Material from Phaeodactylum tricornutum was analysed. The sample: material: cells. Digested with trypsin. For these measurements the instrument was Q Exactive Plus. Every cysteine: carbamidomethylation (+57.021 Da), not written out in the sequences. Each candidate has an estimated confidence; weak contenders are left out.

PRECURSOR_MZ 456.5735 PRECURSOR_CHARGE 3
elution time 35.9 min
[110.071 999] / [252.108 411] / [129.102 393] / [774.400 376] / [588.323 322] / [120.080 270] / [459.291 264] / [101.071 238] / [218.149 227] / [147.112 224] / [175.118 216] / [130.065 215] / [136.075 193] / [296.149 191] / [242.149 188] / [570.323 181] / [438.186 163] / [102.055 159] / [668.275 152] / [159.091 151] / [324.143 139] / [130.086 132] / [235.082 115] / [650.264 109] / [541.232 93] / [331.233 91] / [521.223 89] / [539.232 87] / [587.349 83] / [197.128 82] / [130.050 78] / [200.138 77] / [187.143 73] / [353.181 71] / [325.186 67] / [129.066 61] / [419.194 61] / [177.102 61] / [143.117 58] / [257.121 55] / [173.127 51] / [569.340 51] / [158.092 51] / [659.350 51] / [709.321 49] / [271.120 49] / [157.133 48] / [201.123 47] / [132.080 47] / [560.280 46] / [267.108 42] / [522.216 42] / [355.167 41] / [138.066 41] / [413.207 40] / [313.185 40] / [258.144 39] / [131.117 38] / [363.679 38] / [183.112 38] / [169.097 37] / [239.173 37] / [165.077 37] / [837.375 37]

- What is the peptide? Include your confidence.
  NHWTELQGALAK
How sure: very strong

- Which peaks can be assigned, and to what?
  * 101.071 = Imm-Q
* 102.055 = Imm-E
* 110.071 = Imm-H
* 129.066 = internal-GA
* 129.102 = y(1)-H2O
* 130.086 = y(1)-NH3
* 147.112 = y(1)
* 159.091 = Imm-W
* 200.138 = y(2)-H2O
* 201.123 = y(2)-NH3
* 218.149 = y(2)
* 235.082 = b(2)-NH3
* 242.149 = internal-LQ
* 252.108 = b(2)
* 257.121 = internal-QGA
* 296.149 = internal-HW-CO
* 313.185 = internal-GALA
* 324.143 = internal-HW
* 331.233 = y(3)
* 438.186 = b(3)
* 459.291 = y(5)
* 521.223 = b(4)-H2O
* 539.232 = b(4)
* 570.323 = y(6)-NH3
* 587.349 = y(6)
* 650.264 = b(5)-H2O
* 668.275 = b(5)